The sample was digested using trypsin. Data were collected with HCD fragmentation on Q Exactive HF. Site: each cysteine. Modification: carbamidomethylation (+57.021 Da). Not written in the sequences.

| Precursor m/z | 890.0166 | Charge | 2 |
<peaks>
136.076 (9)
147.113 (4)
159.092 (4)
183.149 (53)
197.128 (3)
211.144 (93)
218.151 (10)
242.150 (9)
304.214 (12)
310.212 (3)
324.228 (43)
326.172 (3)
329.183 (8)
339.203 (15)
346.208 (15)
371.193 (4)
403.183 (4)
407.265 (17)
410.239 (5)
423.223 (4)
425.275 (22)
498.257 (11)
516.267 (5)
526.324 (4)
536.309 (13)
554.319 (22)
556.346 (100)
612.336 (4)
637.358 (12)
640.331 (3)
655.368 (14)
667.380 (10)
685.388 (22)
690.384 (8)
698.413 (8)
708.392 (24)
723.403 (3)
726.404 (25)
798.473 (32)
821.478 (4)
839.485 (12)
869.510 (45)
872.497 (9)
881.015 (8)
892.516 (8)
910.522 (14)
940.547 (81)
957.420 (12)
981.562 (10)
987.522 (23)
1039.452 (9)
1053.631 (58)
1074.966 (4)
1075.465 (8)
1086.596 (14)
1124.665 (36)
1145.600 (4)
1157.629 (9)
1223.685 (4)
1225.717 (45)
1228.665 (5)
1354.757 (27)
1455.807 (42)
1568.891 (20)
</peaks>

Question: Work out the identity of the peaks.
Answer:
y1+ 147.113
y2+ 218.151
y3+ 346.208
y5+ 556.346
y6+ 685.388
y7+ 798.473
y8+ 869.510
y9+ 940.547
y10+ 1053.631
y11+ 1124.665
y12+ 1225.717
y13+ 1354.757
y14+ 1455.807
y15+ 1568.891
b2+ 211.144
b3+ 324.228
b4+ 425.275
b5+ 554.319
b6+ 655.368
b7+ 726.404
b8+ 839.485
b9+ 910.522
b10+ 981.562
b12+ 1223.685
y3-NH3+ 329.183
y6-H2O+ 667.380
b4-H2O+ 407.265
b5-H2O+ 536.309
b6-H2O+ 637.358
b7-H2O+ 708.392
b8-H2O+ 821.478
b9-H2O+ 892.516
a2+ 183.149
a5+ 526.324
a7+ 698.413
precursor-H2O++ 881.015
IQ internal 242.150
PIQ internal 339.203
TETA internal 403.183
PIQA internal 410.239

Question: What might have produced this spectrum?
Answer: PLLTETAIAALEPIQAK
Conf.: 0.99

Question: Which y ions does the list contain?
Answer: y1, y2, y3, y5, y6, y7, y8, y9, y10, y11, y12, y13, y14 and y15.